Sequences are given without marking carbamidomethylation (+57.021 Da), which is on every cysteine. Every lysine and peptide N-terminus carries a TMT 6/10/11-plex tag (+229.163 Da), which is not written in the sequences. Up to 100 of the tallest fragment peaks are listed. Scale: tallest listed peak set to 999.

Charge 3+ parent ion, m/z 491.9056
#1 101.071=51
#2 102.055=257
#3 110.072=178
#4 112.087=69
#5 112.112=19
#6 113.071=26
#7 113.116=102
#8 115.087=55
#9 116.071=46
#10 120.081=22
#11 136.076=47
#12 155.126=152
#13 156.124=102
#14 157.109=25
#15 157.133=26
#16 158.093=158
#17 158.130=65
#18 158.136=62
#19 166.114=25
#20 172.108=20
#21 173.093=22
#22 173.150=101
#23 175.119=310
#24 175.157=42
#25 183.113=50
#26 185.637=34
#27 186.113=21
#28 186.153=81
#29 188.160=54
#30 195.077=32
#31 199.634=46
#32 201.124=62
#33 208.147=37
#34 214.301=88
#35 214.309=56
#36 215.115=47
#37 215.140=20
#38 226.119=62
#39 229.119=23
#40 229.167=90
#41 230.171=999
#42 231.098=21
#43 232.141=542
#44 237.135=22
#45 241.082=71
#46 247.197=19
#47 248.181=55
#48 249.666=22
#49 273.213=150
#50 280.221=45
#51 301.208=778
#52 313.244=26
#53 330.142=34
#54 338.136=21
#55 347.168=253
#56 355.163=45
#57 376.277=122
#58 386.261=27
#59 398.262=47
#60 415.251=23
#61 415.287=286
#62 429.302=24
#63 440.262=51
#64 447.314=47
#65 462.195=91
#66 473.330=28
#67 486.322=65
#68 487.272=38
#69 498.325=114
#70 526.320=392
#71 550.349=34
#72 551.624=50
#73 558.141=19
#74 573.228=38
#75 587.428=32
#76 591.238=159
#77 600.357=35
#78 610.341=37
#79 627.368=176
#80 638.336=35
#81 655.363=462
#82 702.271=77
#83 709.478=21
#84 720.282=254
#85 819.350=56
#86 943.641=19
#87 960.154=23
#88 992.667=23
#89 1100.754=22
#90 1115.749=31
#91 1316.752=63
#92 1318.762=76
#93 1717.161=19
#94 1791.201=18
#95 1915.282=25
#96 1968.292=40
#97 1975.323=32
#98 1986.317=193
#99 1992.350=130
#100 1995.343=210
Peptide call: APQEVEEDDGR, confident, 99%
Mods: only the fixed ones
Elemental formula: C57[13C]4H97N16[15N]O25
Monoisotopic mass: 1472.6946 Da
Mass error: +0.2 ppm
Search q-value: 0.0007
Taxon: Homo sapiens
Measured neutral mass: 1472.695 Da
Matched peaks:
175.119 → y(1)
232.141 → y(2)
347.168 → y(3)
462.195 → y(4)
591.238 → y(5)
720.282 → y(6)
819.350 → y(7)
301.208 → b(1)
398.262 → b(2)
526.320 → b(3)
655.363 → b(4)
157.109 → y(1)-H2O
158.093 → y(1)-NH3
215.115 → y(2)-NH3
330.142 → y(3)-NH3
573.228 → y(5)-H2O
702.271 → y(6)-H2O
638.336 → b(4)-NH3
273.213 → a(1)
498.325 → a(3)
627.368 → a(4)
201.124 → internal-EV-CO
226.119 → internal-PQ
229.119 → internal-EV
355.163 → internal-PQE
101.071 → immonium Q
102.055 → immonium E
112.087 → immonium R-NH3
230.171 → cleaved tag

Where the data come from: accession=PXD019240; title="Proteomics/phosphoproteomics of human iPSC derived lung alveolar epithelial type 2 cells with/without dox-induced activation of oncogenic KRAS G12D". The analysed material came from Homo sapiens. Conditions of this sample: strain: iPSC line with NKX2-1 GFP and SFTPC tdTomato reporters; material: iPSC-derived alveolar epithelial type 2 cells; genotype: doxycycline-inducible KRAS G12D in AAVS1; extract: whole proteome; tmt mix: doxycycline vs vehicle. Proteolytic enzyme: trypsin. Mass spectrometer used: Q Exactive HF-X. The software merged each recognised isotope cluster into one peak at charge 1.